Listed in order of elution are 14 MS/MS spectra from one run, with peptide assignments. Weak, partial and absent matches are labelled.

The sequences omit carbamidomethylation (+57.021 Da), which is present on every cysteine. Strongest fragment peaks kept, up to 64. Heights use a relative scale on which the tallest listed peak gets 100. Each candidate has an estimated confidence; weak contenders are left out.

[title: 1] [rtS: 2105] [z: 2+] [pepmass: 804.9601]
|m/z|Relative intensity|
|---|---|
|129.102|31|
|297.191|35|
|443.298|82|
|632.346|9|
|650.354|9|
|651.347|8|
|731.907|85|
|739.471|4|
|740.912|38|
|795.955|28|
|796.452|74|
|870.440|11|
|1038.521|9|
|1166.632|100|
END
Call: NLRDSVNAPAKPAKK [90%]
Mass error: -3.2 ppm
Neutral mass: 1607.906 Da
Assignments: y1-H2O = 129.102, int(PAK) = 297.191, y4 = 443.298, b12++ = 632.346, b14++ = 731.907, y7 = 739.471, precursor-H2O++ = 795.955, precursor-NH3++ = 796.452, b8 = 870.440, b10 = 1038.521, b11 = 1166.632

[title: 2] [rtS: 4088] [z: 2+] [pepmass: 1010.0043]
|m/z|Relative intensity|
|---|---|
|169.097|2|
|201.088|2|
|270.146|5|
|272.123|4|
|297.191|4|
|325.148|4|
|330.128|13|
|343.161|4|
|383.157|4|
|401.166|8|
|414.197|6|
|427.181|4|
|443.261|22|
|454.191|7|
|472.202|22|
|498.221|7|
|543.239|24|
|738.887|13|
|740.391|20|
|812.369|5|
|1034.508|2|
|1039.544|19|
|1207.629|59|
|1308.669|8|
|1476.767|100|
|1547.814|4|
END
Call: AAEEAAPATPAPTTPAEPAKQ [90%]
Mass error: -0.8 ppm
Neutral mass: 2017.994 Da
Assignments: int(AP) = 169.097, int(AE) = 201.088, int(PAT) = 270.146, b3 = 272.123, int(PAK) = 297.191, int(AEE) = 330.128, b4-H2O = 383.157, b4 = 401.166, y4 = 443.261, b5-H2O = 454.191, b5 = 472.202, b6 = 543.239, y15++ = 738.887, y7 = 740.391, b9 = 812.369, y10 = 1039.544, y12 = 1207.629, y13 = 1308.669, y15 = 1476.767, y16 = 1547.814

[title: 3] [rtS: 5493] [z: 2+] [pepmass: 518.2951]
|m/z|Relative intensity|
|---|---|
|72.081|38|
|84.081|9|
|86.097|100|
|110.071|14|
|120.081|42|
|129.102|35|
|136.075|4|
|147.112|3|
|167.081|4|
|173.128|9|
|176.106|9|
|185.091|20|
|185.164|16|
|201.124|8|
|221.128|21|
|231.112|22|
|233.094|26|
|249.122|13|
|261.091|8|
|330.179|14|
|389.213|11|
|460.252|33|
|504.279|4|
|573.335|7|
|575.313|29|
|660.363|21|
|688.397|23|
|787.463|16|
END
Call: FTVLATGGAAK [99%]
Mass error: -0.4 ppm
Neutral mass: 1034.576 Da
Assignments: immonium V = 72.081, immonium K-NH3 = 84.081, immonium L/I = 86.097, immonium F = 120.081, y1-H2O = 129.102, y1 = 147.112, y2-NH3 = 201.124, a2 = 221.128, b2-H2O = 231.112, b2 = 249.122, b3-H2O = 330.179, y6 = 504.279, y7 = 575.313, y8 = 688.397, y9 = 787.463
Apparently also in the isolation window: EMLSIAAGNK/2 at m/z 517.27, with b2 = 261.091, y4 = 389.213, y5 = 460.252, y6 = 573.335, y7 = 660.363

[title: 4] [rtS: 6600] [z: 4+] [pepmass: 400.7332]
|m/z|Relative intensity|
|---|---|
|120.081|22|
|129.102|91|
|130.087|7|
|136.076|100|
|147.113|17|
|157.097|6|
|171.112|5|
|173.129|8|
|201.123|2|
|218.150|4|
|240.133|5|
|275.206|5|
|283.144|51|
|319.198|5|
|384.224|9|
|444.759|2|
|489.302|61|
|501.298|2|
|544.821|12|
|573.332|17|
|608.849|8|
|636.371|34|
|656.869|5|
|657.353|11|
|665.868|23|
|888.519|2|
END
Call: IGVNAGSLEKDLQKK [99%]
Mass error: +2.8 ppm
Neutral mass: 1598.904 Da
Assignments: y1-H2O = 129.102, y1-NH3 = 130.087, y1 = 147.113, b2 = 171.112, y2 = 275.206, b4 = 384.224, y7++ = 444.759, y8++ = 501.298, y9++ = 544.821, y10++ = 573.332, y11++ = 608.849, y12-H2O++ = 656.869, y12-NH3++ = 657.353, y12++ = 665.868, y7 = 888.519

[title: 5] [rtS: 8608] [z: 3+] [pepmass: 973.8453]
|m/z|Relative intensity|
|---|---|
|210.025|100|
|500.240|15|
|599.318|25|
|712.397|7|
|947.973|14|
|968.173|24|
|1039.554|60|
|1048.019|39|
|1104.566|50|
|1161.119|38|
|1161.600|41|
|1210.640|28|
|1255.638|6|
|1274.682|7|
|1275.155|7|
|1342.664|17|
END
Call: ADGKQVLLTVTGVSAHSSEPESGINPVAR [90%]
Mass error: +1.5 ppm
Neutral mass: 2918.514 Da
Assignments: b5 = 500.240, b6 = 599.318, b7 = 712.397, y19++ = 947.973, precursor-NH3+++ = 968.173, y10 = 1039.554, y21++ = 1048.019, y22++ = 1104.566, y23++ = 1161.119, y24++ = 1210.640, y12 = 1255.638, y25++ = 1274.682, y13 = 1342.664

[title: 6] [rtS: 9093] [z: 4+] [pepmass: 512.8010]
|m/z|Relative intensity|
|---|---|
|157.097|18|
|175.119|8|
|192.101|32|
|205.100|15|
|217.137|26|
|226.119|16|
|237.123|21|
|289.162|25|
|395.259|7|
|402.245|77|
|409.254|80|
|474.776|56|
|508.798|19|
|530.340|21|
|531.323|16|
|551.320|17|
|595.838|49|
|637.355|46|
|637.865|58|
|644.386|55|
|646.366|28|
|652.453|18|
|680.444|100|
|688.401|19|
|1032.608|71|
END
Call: TIRIPVHMIETINKLNR [99%]
Mass error: +1.2 ppm
Neutral mass: 2047.175 Da
Assignments: y1 = 175.119, y2 = 289.162, y3 = 402.245, b7++ = 409.254, b8++ = 474.776, y4 = 530.340, b9++ = 531.323, b10++ = 595.838, b11-H2O++ = 637.355, y5 = 644.386, b11++ = 646.366, a6 = 652.453, b6 = 680.444

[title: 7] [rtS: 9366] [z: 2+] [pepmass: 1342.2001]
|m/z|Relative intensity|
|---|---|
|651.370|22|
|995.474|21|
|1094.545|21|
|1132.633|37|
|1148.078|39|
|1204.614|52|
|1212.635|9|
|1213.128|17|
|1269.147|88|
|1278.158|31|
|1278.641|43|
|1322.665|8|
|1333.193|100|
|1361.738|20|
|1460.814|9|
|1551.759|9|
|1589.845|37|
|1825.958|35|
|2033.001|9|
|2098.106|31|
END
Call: MQVNISGQHVEVTQPLRDYVLEK [99%]
Mass error: +2.1 ppm
Neutral mass: 2682.386 Da
Assignments: y5 = 651.370, b9 = 995.474, b10 = 1094.545, y9 = 1132.633, b20++ = 1148.078, b21++ = 1204.614, y21++ = 1212.635, y21++ isotope = 1213.128, b22++ = 1269.147, b12 = 1322.665, precursor-H2O++ = 1333.193, y11 = 1361.738, y12 = 1460.814, b14 = 1551.759, y13 = 1589.845, y15 = 1825.958, b18 = 2033.001, y18 = 2098.106

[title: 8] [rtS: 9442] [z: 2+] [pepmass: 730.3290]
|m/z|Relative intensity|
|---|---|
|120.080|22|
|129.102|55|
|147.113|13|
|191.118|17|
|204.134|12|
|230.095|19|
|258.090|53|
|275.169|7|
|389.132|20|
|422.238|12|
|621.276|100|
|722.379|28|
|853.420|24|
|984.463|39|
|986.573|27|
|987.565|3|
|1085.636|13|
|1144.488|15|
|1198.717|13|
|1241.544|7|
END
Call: FAPCMMGSGVFAGK [99%]
Mass error: -1.6 ppm
Neutral mass: 1458.643 Da
Assignments: immonium F = 120.080, y1-H2O = 129.102, y1 = 147.113, a2 = 191.118, y2 = 204.134, int(PC-CO) = 230.095, int(PC) = 258.090, y3 = 275.169, int(PCM) = 389.132, y4 = 422.238, y12++ = 621.276, y8 = 722.379, y9 = 853.420, y10 = 984.463, y11 = 1144.488, y12 = 1241.544

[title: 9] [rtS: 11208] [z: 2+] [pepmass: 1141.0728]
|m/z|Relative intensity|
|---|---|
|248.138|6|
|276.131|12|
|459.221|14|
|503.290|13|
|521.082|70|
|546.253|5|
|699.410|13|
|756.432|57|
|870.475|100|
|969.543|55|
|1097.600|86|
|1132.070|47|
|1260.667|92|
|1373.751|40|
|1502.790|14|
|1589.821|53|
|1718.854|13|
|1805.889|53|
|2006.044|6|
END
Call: QFSLSESELYQVNGPVNLTR [99%]
Mass error: -3.3 ppm
Neutral mass: 2280.131 Da
Assignments: a2 = 248.138, b2 = 276.131, b4-NH3 = 459.221, y4 = 503.290, b5-NH3 = 546.253, y6 = 699.410, y7 = 756.432, y8 = 870.475, y9 = 969.543, y10 = 1097.600, precursor-H2O++ = 1132.070, y11 = 1260.667, y12 = 1373.751, y13 = 1502.790, y14 = 1589.821, y15 = 1718.854, y16 = 1805.889

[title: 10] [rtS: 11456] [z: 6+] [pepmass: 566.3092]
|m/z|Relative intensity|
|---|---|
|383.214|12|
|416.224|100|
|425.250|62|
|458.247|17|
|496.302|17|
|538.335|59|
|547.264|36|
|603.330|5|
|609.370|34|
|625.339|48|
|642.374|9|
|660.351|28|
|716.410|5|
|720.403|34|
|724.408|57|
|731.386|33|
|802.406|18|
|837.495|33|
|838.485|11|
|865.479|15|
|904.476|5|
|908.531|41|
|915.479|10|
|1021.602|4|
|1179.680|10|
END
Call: KAGPALAAGCTMVLKPASQTPYSALALVELAHR [90%]
Mass error: +0.2 ppm
Neutral mass: 3391.812 Da
Assignments: y3 = 383.214, b5 = 425.250, y4 = 496.302, b6 = 538.335, b7 = 609.370, y5 = 625.339, y13++ = 720.403, y6 = 724.408, y7 = 837.495, y8 = 908.531, y11 = 1179.680

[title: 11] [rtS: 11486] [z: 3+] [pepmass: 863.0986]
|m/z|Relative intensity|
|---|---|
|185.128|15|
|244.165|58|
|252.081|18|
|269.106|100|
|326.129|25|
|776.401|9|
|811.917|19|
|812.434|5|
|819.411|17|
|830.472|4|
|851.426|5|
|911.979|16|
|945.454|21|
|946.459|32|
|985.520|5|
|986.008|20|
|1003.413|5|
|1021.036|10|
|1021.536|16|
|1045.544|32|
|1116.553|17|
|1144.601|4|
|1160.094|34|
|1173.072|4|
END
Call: MHGLGNDFMVLDLVSQHAHIQPK [90%]
Mass error: -3.7 ppm
Neutral mass: 2586.274 Da
Assignments: y2 = 244.165, b2 = 269.106, b3 = 326.129, y7 = 830.472, b9 = 1003.413, y9 = 1045.544, y10 = 1144.601, y21++ = 1160.094

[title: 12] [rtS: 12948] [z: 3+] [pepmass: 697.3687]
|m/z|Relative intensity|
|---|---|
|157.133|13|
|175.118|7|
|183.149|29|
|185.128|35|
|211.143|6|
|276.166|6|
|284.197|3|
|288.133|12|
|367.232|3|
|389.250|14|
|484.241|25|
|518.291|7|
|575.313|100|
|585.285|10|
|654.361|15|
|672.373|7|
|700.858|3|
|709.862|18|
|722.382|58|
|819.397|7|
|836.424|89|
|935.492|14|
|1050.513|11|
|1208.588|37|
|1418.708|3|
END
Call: LAVTWTPIGTDVNFGEITR [50%]; else LAVTWTPLGTDVNFGEITR [50%]
Neutral mass: 2089.084 Da
Assignments, assuming the first: a2 = 157.133, y1 = 175.118, int(PI-CO) = 183.149, b2 = 185.128, int(PI) = 211.143, y2 = 276.166, b3 = 284.197, int(TW) = 288.133, b4-H2O = 367.232, y3 = 389.250, int(PIGTD) = 484.241, y4 = 518.291, y5 = 575.313, b6-H2O = 654.361, b6 = 672.373, y13-H2O++ = 700.858, y13++ = 709.862, y6 = 722.382, y7-NH3 = 819.397, y7 = 836.424, y8 = 935.492, y9 = 1050.513, y11 = 1208.588

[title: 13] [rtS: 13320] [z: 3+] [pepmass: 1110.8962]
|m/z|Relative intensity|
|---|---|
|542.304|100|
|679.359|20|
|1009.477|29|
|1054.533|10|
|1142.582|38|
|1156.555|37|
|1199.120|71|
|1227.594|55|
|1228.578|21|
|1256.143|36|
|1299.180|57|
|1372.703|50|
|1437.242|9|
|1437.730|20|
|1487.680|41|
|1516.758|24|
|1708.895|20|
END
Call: AVEGTEFSILNDAFKGPTLIAFSNEHPGAAAR [90%]
Mass error: -0.4 ppm
Neutral mass: 3329.667 Da
Assignments: y6 = 542.304, y7 = 679.359, y10 = 1009.477, y22++ = 1142.582, y11 = 1156.555, y23++ = 1199.120, y12 = 1227.594, y25++ = 1299.180, y26++ = 1372.703, y27++ = 1437.242, y17 = 1708.895

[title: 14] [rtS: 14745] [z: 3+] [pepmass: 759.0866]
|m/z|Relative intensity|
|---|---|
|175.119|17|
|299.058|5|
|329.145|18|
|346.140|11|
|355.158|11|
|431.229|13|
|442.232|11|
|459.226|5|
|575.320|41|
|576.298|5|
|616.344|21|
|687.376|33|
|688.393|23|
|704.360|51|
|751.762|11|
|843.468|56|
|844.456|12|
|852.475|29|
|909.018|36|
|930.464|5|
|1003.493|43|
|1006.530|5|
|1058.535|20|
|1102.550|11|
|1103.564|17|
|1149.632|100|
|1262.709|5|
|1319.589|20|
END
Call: [Gln->pyro-Glu]-QYAILNDVLLPELEKHQIR [90%]
Mass error: +0.3 ppm
Neutral mass: 2274.238 Da
Assignments: y1 = 175.119, int(NDV) = 329.145, b3 = 346.140, a4 = 431.229, int(LNDV) = 442.232, b4 = 459.226, y9++ = 575.320, y11++ = 688.393, y14-H2O++ = 843.468, y14++ = 852.475, y15++ = 909.018, y9 = 1149.632, y10 = 1262.709

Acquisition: Derived from Pseudomonas putida KT2440. Sample details: strain: PaW85 (KT2440 isogenic); material: whole cells; genotype: truA deletion; medium: M9 glucose + casamino acids; time: mid-log phase. Protease for the digest: trypsin. The mass spectrometer used for acquisition was LTQ Orbitrap XL.